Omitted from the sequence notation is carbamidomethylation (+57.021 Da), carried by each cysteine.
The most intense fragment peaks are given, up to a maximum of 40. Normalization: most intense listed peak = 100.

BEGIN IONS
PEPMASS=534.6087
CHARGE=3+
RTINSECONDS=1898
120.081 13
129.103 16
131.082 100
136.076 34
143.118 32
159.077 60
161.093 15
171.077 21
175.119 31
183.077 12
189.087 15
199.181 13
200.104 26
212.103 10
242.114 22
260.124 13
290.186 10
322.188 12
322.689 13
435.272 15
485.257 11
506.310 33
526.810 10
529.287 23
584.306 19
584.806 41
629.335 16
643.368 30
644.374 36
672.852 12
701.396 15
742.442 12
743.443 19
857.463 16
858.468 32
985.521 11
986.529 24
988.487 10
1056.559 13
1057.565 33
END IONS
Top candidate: SATSAQAQDVHAFLR
Match probability: 99%
Mods: none | Mass error: +5.3 ppm | Cleavages seen: 10 of 14 | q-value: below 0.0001 | Protein match: Triosephosphate isomerase (tpiA, A0AAX2RMD4) | Position in protein: 181-195 | Precursor neutral mass: 1600.804 Da
Ions assigned: 120.08 -> F immonium; 131.08 -> a2; 159.08 -> b2; 161.09 -> int(TS-CO); 171.08 -> int(TS-H2O); 175.12 -> y1; 189.09 -> int(TS); 200.10 -> int(AQ); 242.11 -> b3-H2O; 260.12 -> b3; 322.19 -> y5++; 435.27 -> y3; 506.31 -> y4; 643.37 -> y5; 742.44 -> y6; 857.46 -> y7; 985.52 -> y8; 1056.56 -> y9

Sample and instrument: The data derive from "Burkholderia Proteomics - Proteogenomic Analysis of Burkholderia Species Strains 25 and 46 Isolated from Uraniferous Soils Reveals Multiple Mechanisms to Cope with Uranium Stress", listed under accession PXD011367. The biological source of the sample is Burkholderia sp. H5.7(2011). Sample conditions: strain: SRS-46; genome: SAMN08567954; material: cells; treatment: untreated (no uranium); dose: 0 µM uranium; time: 1 day; medium: 4 M medium with 0.04% yeast extract. Enzyme: trypsin. MS/MS acquired on Q Exactive.